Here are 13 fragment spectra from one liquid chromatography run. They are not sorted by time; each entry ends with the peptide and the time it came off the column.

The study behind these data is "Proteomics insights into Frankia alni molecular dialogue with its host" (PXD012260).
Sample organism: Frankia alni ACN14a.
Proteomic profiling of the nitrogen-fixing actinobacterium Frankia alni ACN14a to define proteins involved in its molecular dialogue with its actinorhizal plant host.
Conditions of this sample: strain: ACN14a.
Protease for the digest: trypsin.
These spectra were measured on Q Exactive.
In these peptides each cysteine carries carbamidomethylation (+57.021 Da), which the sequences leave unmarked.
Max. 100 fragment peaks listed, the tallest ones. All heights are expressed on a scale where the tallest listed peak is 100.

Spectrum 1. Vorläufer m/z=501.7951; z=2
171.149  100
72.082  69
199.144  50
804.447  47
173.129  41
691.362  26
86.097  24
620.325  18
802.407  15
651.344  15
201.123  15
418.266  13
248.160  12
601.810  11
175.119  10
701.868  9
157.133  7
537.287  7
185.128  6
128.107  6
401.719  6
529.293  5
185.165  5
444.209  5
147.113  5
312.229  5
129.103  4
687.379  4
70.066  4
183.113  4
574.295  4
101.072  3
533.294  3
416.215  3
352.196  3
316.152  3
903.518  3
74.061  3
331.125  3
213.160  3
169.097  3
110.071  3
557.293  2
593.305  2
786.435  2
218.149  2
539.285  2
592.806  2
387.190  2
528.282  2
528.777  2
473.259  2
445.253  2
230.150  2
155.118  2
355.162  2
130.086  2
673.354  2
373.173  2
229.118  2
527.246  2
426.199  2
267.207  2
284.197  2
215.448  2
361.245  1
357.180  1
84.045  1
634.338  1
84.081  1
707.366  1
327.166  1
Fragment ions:
72.082 imm(V)
74.061 imm(T)
84.081 imm(K-NH3)
86.097 imm(L/I)
129.103 y1-H2O
130.086 y1-NH3
147.113 y1
157.133 internal LA-CO
171.149 a2
185.128 internal LA
185.165 internal VL-CO
199.144 b2
213.160 internal VL
230.150 y2-H2O
248.160 y2
284.197 internal VLA
312.229 b3
331.125 internal ASDG
361.245 y3
373.173 internal SDGI
387.190 internal LASD
418.266 y4
533.294 y5
620.325 y6
673.354 y7-H2O
691.362 y7
786.435 y8-H2O
804.447 y8
903.518 y9
Leading candidate: VVLASDGITK
P(correct): 0.99
Next best: -
Probable co-eluting peptide: TVDIENVGR/2 at m/z 501.76, with y1 175.119, b2 201.123, b3 316.152, y4 445.253, y5 574.295, y6 687.379, y7 802.407
Elution time: 30.3 minutes

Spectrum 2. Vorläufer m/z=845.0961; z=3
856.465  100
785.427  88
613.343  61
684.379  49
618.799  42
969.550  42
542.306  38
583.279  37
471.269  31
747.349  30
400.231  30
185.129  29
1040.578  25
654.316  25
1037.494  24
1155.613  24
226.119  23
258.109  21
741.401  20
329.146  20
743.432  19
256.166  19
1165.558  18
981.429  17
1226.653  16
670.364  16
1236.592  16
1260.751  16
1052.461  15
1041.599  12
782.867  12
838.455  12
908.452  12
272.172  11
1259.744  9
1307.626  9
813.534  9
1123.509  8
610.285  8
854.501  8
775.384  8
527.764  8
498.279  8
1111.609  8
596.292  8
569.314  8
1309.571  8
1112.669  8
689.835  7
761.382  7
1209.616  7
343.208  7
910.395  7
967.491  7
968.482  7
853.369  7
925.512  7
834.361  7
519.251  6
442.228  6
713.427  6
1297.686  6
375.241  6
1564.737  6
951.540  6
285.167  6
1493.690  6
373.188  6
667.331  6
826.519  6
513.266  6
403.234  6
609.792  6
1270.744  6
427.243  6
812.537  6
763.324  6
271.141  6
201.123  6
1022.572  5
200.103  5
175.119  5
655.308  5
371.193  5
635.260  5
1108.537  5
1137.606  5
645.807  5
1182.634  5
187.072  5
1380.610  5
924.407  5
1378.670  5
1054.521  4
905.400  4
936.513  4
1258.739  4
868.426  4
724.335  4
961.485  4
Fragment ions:
185.129 b2
187.072 internal AD
200.103 internal QA
256.166 b3
258.109 internal EQ
271.141 internal QAA
272.172 y2
285.167 internal GAR
329.146 internal EQA
343.208 y3
371.193 internal ADAL
375.241 a4
400.231 y4
403.234 b4
471.269 y5
519.251 b9²⁺
542.306 y6
583.279 b10²⁺
609.792 b11-H2O²⁺
610.285 b11-NH3²⁺
613.343 y7
618.799 b11²⁺
645.807 b12-NH3²⁺
654.316 b12²⁺
684.379 y8
689.835 b13²⁺
747.349 b14²⁺
761.382 b7
782.867 b15²⁺
785.427 y9
838.455 y10-H2O
856.465 y10
908.452 b8
951.540 y11-H2O
969.550 y11
1022.572 y12-H2O
1037.494 b9
1040.578 y12
1137.606 y13-H2O
1155.613 y13
1165.558 b10
1209.616 b25²⁺
1226.653 y14
1236.592 b11
1297.686 y15
1307.626 b12
1378.670 b13
1493.690 b14
1564.737 b15
Leading candidate: LAAFKDDFEQAAADALATAAAAGARP
P(correct): 0.99
Next best: -
Elution time: 58.6 minutes

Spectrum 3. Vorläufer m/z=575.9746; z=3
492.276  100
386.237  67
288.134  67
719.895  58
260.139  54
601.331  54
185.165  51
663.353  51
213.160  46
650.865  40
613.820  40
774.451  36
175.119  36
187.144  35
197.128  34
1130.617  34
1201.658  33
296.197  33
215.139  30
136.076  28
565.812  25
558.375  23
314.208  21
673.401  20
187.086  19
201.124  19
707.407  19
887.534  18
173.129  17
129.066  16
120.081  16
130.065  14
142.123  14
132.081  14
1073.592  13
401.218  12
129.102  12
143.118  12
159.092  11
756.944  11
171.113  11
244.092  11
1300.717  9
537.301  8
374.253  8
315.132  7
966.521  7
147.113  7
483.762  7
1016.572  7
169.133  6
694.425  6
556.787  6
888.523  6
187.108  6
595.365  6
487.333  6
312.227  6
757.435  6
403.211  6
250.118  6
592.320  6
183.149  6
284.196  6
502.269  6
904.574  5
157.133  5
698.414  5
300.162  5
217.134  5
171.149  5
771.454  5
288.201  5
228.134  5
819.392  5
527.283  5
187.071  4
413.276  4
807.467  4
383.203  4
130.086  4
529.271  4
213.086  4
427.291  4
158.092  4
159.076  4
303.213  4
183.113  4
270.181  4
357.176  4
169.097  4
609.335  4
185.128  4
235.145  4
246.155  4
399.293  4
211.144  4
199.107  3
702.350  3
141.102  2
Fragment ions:
158.092 y1-NH3
159.092 imm(W)
175.119 y1
228.134 internal VGA
244.092 internal GAD
260.139 a2
270.181 internal LVG
288.134 b2
386.237 y6²⁺
401.218 b3
403.211 y3
483.762 y8-NH3²⁺
492.276 y8²⁺
613.820 y11²⁺
663.353 y12²⁺
719.895 y13²⁺
966.521 y8-NH3
Leading candidate: TWLVGADPDLRVPMR
P(correct): 0.99
Next best: -
Probable co-eluting peptide: ITVLVAGGELTDALARK/3 at m/z 576.34, with y1 147.113, b2 215.139, y2 303.213, b3 314.208, y3 374.253, b4 427.291, y4 487.333, y5 558.375, y6 673.401, y7 774.451, y8 887.534, y9 1016.572, y10 1073.592, y11 1130.617, y12 1201.658, y13 1300.717
Elution time: 52.6 minutes

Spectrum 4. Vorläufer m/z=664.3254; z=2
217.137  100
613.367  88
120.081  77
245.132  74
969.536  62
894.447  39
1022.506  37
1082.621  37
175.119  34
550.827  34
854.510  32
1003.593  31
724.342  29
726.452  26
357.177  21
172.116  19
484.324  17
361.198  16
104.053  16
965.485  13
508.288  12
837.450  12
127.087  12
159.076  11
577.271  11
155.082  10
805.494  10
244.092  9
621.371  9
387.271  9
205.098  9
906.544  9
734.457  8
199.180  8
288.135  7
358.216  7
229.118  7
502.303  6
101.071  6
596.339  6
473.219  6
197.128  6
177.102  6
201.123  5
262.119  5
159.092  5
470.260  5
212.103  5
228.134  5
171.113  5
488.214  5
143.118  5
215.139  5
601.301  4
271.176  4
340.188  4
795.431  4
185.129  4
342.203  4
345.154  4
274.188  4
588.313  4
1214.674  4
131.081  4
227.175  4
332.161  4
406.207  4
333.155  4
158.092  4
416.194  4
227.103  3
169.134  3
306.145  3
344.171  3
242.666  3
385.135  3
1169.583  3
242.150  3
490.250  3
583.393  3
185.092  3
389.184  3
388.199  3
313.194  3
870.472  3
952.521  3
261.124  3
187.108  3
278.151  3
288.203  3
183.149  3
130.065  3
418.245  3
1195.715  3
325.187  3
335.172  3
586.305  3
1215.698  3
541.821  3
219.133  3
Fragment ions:
120.081 imm(F)
131.081 a2
158.092 y1-NH3
159.076 b2
159.092 imm(W)
175.119 y1
242.150 internal AGL
262.119 internal GFG
278.151 a3
288.135 b3-H2O
306.145 b3
333.155 internal GFGA
344.171 y2-NH3
345.154 b4-H2O
361.198 y2
416.194 b5-H2O
473.219 b6-H2O
577.271 y4
724.342 y5
894.447 y7
965.485 y8
1022.506 y9
1169.583 y10
Leading candidate: TGFGAGLFSEWR
P(correct): 0.99
Next best: -
Elution time: 56.2 minutes

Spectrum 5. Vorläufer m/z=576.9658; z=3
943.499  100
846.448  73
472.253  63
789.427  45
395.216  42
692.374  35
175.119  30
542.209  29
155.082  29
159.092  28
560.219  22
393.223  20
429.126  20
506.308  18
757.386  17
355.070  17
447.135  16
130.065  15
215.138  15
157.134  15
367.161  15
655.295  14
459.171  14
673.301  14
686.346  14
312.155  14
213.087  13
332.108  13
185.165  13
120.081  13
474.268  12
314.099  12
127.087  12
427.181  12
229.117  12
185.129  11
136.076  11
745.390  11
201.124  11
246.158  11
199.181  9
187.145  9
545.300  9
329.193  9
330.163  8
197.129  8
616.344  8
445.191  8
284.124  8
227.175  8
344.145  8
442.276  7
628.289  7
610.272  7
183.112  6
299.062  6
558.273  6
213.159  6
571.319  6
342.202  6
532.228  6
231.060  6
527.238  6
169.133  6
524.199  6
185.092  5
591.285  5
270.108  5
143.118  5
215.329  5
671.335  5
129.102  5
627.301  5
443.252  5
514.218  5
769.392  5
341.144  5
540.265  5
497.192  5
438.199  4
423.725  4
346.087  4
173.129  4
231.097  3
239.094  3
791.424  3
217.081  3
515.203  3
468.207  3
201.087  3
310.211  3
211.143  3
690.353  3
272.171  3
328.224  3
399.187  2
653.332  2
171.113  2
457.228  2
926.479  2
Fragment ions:
120.081 imm(F)
127.087 internal PG-CO
155.082 internal PG
157.134 internal AL-CO
175.119 y1
185.092 internal PD-CO
185.129 internal AL
187.145 internal TL-CO
197.129 internal TL-H2O
199.181 internal LL-CO
201.124 a2
211.143 internal LP
213.087 internal PD
215.138 internal TL
217.081 internal DT
227.175 internal LL
229.117 b2
231.060 internal DD
246.158 y2
270.108 internal GPD
284.124 internal PDA
310.211 internal TLL-H2O
312.155 internal DTL-H2O
314.099 internal DDT-H2O
328.224 internal TLL
330.163 internal DTL
332.108 internal DDT
341.144 internal GPDA
344.145 b3
346.087 internal DDD
367.161 internal PGPD
393.223 y3
395.216 y7²⁺
423.725 y8²⁺
438.199 internal PGPDA
443.252 internal DTLL
445.191 internal DDTL
447.135 internal DDDT
459.171 b4
472.253 y9²⁺
506.308 y4
532.228 a5
542.209 b5-H2O
560.219 b5
655.295 b6-H2O
673.301 b6
692.374 y6
789.427 y7
846.448 y8
926.479 y9-NH3
943.499 y9
Leading candidate: LDDDTLLPGPDALFAR
P(correct): 0.99
Next best: -
Elution time: 58.6 minutes

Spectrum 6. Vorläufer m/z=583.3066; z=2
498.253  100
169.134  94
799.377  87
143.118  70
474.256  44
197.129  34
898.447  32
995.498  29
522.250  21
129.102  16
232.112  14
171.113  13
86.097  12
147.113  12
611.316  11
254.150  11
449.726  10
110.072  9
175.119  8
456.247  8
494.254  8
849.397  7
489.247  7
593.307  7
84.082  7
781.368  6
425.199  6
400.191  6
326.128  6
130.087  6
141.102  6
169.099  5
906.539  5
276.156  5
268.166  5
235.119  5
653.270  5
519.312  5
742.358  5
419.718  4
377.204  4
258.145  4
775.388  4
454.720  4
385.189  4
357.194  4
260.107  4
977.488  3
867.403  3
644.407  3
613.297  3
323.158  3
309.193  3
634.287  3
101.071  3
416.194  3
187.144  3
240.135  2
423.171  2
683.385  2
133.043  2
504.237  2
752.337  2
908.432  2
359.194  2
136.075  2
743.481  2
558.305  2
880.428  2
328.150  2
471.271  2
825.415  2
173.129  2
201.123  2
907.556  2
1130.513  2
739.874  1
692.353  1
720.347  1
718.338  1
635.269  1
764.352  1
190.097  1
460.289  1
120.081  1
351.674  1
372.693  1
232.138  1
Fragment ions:
84.082 imm(K-NH3)
86.097 imm(L/I)
110.072 imm(H)
129.102 y1-H2O
130.087 y1-NH3
143.118 a2
147.113 y1
169.134 internal PV-CO
171.113 b2
197.129 internal PV
235.119 internal HP
254.150 internal PVG
258.145 y2-H2O
268.166 b3
276.156 y2
326.128 internal GMH
328.150 internal PTE
359.194 y3-H2O
377.204 y3
385.189 internal PVGM
400.191 y7²⁺
425.199 internal VGMH
449.726 y8²⁺
456.247 y4-H2O
474.256 y4
489.247 y9-H2O²⁺
498.253 y9²⁺
522.250 internal PVGMH
593.307 y5-H2O
611.316 y5
692.353 b7
742.358 y6
781.368 y7-H2O
799.377 y7
880.428 y8-H2O
898.447 y8
977.488 y9-H2O
995.498 y9
Leading candidate: GIPVGMHPTEK
P(correct): 0.99
Next best: -
Probable co-eluting peptide: CVYVAIGQKK/2 at m/z 583.32, with b2 260.107, b3 423.171, y4 460.289, y6 644.407, y7 743.481, y8 906.539
Elution time: 22.9 minutes

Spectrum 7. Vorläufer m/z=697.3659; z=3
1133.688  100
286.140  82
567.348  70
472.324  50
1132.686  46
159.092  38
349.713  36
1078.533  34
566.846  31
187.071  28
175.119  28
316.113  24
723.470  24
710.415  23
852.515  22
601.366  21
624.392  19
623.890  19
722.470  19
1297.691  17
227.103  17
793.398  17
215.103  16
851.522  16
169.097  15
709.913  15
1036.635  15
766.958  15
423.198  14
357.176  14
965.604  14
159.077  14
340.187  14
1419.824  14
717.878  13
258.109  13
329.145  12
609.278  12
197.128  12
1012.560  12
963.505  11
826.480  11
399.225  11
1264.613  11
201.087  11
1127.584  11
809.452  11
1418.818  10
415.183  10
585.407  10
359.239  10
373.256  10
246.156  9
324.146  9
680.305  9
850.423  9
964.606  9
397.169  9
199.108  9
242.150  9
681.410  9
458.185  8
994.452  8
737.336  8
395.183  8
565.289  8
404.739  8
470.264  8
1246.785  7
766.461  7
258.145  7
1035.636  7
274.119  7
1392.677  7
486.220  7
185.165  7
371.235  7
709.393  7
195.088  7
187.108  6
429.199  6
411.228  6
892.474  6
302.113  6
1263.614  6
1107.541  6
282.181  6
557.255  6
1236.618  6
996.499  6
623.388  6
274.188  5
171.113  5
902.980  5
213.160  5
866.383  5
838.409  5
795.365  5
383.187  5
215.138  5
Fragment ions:
159.077 a2
159.092 imm(W)
175.119 y1
187.071 b2
246.156 y2
258.145 a3
286.140 b3
340.187 internal PEL
349.713 y6²⁺
359.239 y3
395.183 internal AWH
399.225 b4
404.739 y7-H2O²⁺
423.198 internal HGID
470.264 b5
472.324 y4
601.366 y5
717.878 y12²⁺
793.398 b7
809.452 y7-NH3
826.480 y7
850.423 b8
902.980 y15²⁺
963.505 b9
1012.560 y8
1078.533 b10
1127.584 y9
1236.618 a11
1264.613 b11
1297.691 y11
1392.677 b12
Leading candidate: ADVLAWHGIDWQPELIAR
P(correct): 0.99
Next best: -
Probable co-eluting peptide: AAVDAELGDLPALEHIVVVR/3 at m/z 696.39, with b3 242.150, y2 274.188, b4 357.176, y3 373.256, b6 557.255, y5 585.407, y6 722.470, y9 1035.636, y10 1132.686
Elution time: 56.4 minutes

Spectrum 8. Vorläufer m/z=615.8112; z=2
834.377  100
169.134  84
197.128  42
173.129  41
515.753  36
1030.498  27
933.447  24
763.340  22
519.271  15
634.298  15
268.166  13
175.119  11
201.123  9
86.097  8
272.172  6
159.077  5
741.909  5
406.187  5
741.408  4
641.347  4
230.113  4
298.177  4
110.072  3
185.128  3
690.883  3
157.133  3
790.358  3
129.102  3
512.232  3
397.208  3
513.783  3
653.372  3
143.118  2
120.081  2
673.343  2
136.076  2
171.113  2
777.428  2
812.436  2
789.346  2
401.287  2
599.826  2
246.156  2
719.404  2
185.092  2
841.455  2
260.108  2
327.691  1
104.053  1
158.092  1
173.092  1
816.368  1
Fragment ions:
86.097 imm(L/I)
143.118 internal VA-CO
158.092 y1-NH3
169.134 internal PV-CO
171.113 internal VA
173.129 a2
175.119 y1
197.128 internal PV
201.123 b2
246.156 y2
268.166 internal PVA
298.177 b3
397.208 internal PVAE
406.187 y3
512.232 internal PVAED
515.753 y9²⁺
519.271 y4
634.298 y5
763.340 y6
816.368 y7-H2O
834.377 y7
933.447 y8
1030.498 y9
Leading candidate: SLPVAEDLCAR
P(correct): 0.99
Next best: -
Elution time: 40.2 minutes

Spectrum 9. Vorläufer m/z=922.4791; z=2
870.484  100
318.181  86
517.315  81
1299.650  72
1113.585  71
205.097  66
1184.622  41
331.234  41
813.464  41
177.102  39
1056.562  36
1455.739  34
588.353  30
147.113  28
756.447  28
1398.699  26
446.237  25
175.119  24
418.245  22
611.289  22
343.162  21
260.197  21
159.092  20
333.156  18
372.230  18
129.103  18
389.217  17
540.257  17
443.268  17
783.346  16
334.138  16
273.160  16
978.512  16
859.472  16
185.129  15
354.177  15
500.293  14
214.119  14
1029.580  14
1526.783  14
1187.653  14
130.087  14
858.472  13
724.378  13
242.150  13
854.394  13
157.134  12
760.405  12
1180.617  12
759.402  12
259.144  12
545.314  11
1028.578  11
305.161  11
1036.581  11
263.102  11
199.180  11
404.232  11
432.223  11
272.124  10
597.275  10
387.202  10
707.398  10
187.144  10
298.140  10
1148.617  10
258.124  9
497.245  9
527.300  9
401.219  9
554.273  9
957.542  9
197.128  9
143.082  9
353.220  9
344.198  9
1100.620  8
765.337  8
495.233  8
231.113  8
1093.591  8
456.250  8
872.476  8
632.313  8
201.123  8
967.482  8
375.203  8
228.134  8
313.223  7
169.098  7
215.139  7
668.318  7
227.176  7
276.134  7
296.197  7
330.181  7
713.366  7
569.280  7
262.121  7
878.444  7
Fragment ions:
129.103 y1-H2O
130.087 y1-NH3
143.082 internal AA
147.113 y1
157.134 internal LA-CO
159.092 imm(W)
169.098 internal PA
177.102 a2
185.129 internal LA
205.097 b2
228.134 internal AGV
242.150 internal LAG
258.124 internal AW
260.197 y2
272.124 internal GVD
313.223 y3-H2O
318.181 b3
331.234 y3
343.162 internal AGVD
389.217 b4
418.245 a5
446.237 b5
500.293 y4-NH3
517.315 y4
527.300 b6-H2O
545.314 b6
588.353 y5
713.366 b8-H2O
756.447 y7
813.464 y8
870.484 y9
1056.562 y10
1113.585 y11
1184.622 y12
1299.650 y13
1455.739 y15
1526.783 y16
Leading candidate: GFLAGVDAGWGGPAAWAIK
P(correct): 0.99
Next best: -
Probable co-eluting peptide: LLDSLDSAAVVGDLDALR/2 at m/z 921.99, with y1 175.119, b2 227.176, y7 759.402, y8 858.472, y9 957.542, y10 1028.578
Elution time: 58.5 minutes

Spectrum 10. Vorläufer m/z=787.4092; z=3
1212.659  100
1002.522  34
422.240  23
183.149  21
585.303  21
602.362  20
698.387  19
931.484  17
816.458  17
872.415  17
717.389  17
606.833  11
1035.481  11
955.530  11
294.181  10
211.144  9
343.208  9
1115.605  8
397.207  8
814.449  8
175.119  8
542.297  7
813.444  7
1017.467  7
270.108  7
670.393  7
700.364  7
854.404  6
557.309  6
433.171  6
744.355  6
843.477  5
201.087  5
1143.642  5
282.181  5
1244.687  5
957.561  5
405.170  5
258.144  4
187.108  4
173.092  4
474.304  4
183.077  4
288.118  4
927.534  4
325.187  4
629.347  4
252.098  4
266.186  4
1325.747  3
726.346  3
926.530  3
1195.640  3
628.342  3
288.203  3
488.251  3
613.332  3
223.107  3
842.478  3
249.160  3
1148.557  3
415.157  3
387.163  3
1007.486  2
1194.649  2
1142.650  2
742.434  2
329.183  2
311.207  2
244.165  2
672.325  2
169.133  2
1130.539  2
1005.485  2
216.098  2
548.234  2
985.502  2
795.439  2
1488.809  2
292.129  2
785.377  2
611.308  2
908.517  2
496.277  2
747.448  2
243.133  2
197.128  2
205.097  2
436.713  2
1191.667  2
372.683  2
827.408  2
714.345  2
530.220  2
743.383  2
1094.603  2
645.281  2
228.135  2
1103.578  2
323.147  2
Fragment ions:
169.133 internal PV-CO
173.092 a2
175.119 y1
183.077 b2-H2O
183.149 internal IP-CO
197.128 internal PV
201.087 b2
211.144 internal IP
216.098 internal QS
228.135 internal VQ
270.108 b3-H2O
282.181 internal PIA
288.118 b3
288.203 y2
292.129 internal QY
294.181 internal PPV
325.187 internal PVQ
397.207 internal PIAD
422.240 internal PPVQ
433.171 b4-H2O
474.304 y4
488.251 internal PVQY
496.277 internal PIADV
530.220 b5-H2O
548.234 b5
585.303 internal PPVQY
602.362 y5
606.833 y11²⁺
611.308 internal PIADVD
698.387 internal PPVQYI
700.364 y6-NH3
717.389 y6
726.346 b7-H2O
744.355 b7
816.458 y7
854.404 b8-H2O
872.415 b8
931.484 y8
955.530 y17²⁺
985.502 y9-NH3
1002.522 y9
1007.486 a9
1017.467 b9-H2O
1035.481 b9
1115.605 y10
1148.557 b10
1194.649 y11-H2O
1195.640 y11-NH3
1212.659 y11
1325.747 y12
1488.809 y13
Leading candidate: EASYPPVQYIPIADVDQSVLR
P(correct): 0.99
Next best: -
Probable co-eluting peptide: SVAATWITLGLDPAR/2 at m/z 785.93, with b2 187.108, b3 258.144, b4 329.183, y3 343.208, y6 628.342, y8 842.478
Elution time: 57.4 minutes

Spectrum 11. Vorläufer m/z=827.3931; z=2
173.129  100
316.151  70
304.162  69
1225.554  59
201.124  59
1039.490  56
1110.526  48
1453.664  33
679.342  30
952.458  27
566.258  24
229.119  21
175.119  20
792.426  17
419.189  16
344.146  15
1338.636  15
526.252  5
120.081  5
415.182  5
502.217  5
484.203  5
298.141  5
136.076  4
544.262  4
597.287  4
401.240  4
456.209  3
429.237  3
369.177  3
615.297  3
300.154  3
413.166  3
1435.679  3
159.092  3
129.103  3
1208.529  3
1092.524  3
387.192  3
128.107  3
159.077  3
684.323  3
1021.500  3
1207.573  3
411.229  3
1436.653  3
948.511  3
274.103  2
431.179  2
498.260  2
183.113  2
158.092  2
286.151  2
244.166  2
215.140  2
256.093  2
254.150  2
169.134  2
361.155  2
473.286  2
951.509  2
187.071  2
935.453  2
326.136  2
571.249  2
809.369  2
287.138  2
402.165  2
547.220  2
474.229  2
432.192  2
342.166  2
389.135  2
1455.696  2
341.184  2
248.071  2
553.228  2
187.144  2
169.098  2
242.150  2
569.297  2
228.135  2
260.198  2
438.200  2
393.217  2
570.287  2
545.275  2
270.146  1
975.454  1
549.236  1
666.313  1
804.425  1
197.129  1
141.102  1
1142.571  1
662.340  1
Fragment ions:
120.081 imm(F)
158.092 y1-NH3
159.077 internal AS
173.129 a2
175.119 y1
183.113 b2-H2O
187.071 internal DA
201.124 b2
229.119 internal ID
248.071 internal SC
256.093 internal DAS-H2O
274.103 internal DAS
286.151 y2-H2O
287.138 y2-NH3
298.141 b3-H2O
300.154 internal LDA
304.162 y2
316.151 b3
344.146 internal DLD
361.155 internal SCI
401.240 a4
402.165 y3-NH3
415.182 internal DLDA
419.189 y3
429.237 b4
432.192 internal ASCI
526.252 b5-H2O
544.262 b5
549.236 y4-NH3
566.258 y4
597.287 b6-H2O
615.297 b6
679.342 y5
684.323 b7-H2O
792.426 y6
952.458 y7
975.454 b9
1039.490 y8
1092.524 y9-H2O
1110.526 y9
1208.529 y10-NH3
1225.554 y10
1338.636 y11
1453.664 y12
Leading candidate: SIDLDASCILFDER
P(correct): 0.99
Next best: -
Elution time: 56.5 minutes

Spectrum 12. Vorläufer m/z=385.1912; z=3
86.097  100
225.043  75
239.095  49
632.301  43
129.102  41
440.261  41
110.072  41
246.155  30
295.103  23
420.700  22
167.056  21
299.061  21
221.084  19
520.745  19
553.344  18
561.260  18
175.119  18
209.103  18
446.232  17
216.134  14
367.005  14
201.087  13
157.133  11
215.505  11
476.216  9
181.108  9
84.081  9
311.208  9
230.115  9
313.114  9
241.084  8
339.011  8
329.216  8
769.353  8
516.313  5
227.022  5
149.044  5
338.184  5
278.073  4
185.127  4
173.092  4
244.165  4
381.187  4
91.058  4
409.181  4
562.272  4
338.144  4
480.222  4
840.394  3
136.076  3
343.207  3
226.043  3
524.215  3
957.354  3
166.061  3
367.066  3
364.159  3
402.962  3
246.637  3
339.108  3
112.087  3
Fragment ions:
86.097 imm(L/I)
110.072 imm(H)
112.087 imm(R-NH3)
157.133 a2
175.119 y1
185.127 b2
246.155 y2
338.144 internal EAH
381.187 b8-H2O²⁺
409.181 internal AEAH
420.700 y8²⁺
446.232 y4
476.216 y9-H2O²⁺
520.745 y10²⁺
561.260 y5
632.301 y6
769.353 y7
840.394 y8
Leading candidate: IAEAHADAEAR
P(correct): 0.99
Next best: -
Elution time: 9.8 minutes

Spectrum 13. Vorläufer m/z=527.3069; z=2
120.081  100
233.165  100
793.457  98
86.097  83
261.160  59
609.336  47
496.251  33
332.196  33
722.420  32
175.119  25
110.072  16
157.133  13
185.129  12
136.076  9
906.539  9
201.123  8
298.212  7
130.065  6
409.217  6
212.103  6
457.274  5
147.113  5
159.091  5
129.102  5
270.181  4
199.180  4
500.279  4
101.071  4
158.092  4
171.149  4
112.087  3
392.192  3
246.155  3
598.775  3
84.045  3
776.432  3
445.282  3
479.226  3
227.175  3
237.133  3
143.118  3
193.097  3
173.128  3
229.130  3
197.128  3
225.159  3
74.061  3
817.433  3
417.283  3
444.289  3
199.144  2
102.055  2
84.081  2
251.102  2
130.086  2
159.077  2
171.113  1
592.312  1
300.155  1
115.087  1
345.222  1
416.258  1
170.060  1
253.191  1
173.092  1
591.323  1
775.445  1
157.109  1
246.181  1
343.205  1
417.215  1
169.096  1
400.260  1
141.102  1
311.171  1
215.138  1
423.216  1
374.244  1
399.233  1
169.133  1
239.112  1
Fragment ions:
86.097 imm(L/I)
112.087 imm(R-NH3)
120.081 imm(F)
136.076 imm(Y)
157.109 y1-H2O
157.133 internal LA-CO
158.092 y1-NH3
173.128 internal LS-CO
175.119 y1
185.129 internal LA
199.180 internal LL-CO
201.123 internal LS
227.175 internal LL
229.130 y2-NH3
233.165 a2
246.155 y2
251.102 internal SY
261.160 b2
298.212 internal LAL
332.196 b3
392.192 y3-NH3
409.217 y3
417.283 a4
445.282 b4
479.226 y4-NH3
496.251 y4
591.323 y5-H2O
592.312 y5-NH3
609.336 y5
722.420 y6
775.445 y7-H2O
776.432 y7-NH3
793.457 y7
906.539 y8
Leading candidate: FLALLSYAR
P(correct): 0.99
Next best: -
Elution time: 54.9 minutes